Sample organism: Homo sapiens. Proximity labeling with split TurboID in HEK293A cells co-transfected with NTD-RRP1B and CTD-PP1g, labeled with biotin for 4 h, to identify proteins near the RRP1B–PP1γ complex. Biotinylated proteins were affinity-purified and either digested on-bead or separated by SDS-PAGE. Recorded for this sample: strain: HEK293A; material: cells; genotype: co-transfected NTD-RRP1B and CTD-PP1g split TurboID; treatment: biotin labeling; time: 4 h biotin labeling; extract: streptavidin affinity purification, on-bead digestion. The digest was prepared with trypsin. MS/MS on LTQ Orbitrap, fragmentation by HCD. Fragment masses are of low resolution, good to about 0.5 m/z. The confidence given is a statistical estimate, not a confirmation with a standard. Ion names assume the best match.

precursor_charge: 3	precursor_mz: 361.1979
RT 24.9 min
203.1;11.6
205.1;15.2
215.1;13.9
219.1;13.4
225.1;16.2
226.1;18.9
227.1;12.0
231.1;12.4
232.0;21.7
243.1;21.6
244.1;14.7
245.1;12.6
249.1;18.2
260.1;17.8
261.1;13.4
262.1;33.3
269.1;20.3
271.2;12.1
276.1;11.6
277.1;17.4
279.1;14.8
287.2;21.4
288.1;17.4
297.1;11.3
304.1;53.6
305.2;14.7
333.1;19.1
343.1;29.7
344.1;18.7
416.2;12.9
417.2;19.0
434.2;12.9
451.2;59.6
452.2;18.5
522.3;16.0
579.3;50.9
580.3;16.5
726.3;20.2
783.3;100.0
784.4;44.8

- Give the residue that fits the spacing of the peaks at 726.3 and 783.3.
  Difference 57.0, in line with glycine (G) (residue mass 57.0).

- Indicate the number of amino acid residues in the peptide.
  A total of 10 residues.

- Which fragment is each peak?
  {"y3^2": 226.1, "y4^2": 262.1, "a3": 271.2, "y2-NH3": 287.2, "y2": 304.1, "y3-NH3": 434.2, "y3": 451.2, "y3+i": 452.2, "y4": 522.3, "y5": 579.3, "y5+i": 580.3, "y6": 726.3, "y7": 783.3, "y7+i": 784.4}

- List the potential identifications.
  LGKGFGAFER
Reliability: 0.99
Next best: none in contention

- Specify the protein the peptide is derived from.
  Protein AATF (AATF, Q9NY61), residues 381 to 390.